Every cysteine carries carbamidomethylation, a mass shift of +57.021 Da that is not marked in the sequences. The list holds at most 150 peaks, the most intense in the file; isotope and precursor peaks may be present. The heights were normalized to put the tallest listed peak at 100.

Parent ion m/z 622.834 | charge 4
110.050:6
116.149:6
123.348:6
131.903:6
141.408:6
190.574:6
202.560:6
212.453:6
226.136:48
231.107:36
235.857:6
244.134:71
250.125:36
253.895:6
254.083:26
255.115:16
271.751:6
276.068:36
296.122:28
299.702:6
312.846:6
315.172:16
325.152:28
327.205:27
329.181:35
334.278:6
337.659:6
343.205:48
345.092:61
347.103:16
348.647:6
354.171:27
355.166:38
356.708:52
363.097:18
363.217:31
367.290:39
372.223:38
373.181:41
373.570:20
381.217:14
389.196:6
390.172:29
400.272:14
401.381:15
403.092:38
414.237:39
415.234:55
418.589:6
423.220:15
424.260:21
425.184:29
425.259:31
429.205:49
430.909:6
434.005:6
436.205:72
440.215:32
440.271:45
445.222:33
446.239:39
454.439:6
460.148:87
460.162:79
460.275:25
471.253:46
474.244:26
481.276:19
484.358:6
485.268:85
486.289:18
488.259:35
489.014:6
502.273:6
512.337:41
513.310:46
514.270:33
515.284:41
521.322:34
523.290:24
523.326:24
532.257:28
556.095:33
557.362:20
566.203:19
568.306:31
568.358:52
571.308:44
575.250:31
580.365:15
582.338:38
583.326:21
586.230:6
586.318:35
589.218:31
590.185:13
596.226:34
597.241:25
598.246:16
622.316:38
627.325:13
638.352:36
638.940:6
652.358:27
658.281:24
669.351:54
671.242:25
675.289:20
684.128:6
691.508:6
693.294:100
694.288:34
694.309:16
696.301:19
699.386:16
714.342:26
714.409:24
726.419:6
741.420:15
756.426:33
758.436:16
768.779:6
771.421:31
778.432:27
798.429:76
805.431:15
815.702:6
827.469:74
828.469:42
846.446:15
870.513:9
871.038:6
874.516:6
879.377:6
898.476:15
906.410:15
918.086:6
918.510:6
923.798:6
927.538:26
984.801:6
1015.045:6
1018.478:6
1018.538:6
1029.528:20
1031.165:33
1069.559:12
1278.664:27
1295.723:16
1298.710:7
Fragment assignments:
y4: 436.205
y5: 596.226
y6: 693.294
y8: 879.377
y10 2+: 532.257
b4: 414.237
b5: 485.268
b8: 756.426
b9: 827.469
y6-H2O: 675.289
y20-NH3 2+: 1029.528
b20-NH3 2+: 1018.538
b9 iso1: 828.469
Peptide call: GIDKAVTAAVEELKALSVPCSDSK
P(correct): 90%
Mods: only the fixed ones | Theoretical neutral mass: 2487.2891 Da | Explained intensity: 15%

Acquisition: Digestion was done with trypsin.